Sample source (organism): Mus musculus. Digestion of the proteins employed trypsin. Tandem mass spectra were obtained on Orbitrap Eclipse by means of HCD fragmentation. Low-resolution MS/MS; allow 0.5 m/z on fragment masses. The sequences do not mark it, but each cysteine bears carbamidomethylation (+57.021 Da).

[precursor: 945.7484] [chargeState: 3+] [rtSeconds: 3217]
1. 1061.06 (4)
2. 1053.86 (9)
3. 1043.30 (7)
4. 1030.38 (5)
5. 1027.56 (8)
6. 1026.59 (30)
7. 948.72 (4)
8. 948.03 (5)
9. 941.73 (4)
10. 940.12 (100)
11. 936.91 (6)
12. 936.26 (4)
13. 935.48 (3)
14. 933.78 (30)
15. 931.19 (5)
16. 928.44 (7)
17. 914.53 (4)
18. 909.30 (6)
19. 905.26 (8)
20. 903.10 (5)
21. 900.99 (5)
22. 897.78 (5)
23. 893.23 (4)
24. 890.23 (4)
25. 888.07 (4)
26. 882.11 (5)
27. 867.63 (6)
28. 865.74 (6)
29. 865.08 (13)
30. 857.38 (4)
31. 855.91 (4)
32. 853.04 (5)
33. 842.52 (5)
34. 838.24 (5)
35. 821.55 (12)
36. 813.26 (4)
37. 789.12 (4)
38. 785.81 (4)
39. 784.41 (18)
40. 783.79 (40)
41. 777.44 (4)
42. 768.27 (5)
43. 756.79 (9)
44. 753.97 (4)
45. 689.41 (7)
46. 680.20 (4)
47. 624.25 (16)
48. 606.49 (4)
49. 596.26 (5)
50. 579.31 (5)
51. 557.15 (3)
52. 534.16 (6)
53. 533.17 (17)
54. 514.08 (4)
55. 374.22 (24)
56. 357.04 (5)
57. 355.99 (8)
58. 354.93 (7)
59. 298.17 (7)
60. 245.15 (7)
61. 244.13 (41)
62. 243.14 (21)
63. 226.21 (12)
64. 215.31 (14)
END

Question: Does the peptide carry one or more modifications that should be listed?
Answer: None.

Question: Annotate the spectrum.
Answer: y2 (244.13), y4 (533.17), y11++ (689.41), y12++ (753.97), y16++ (933.78), y17++ (1026.59), y19+++ (783.79), y20+++ (821.55), b2 (243.14), b3 (374.22), b5 (624.25), b6 (784.41), y2-H2O (226.21), a2 (215.31), p-H2O+++ (940.12), y4 M+1 (534.16)

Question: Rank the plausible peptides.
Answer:
1. ELMIHCWGSQSENRPSFQDCEPK | 99%

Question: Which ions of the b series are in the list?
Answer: b2, b3, b5 and b6.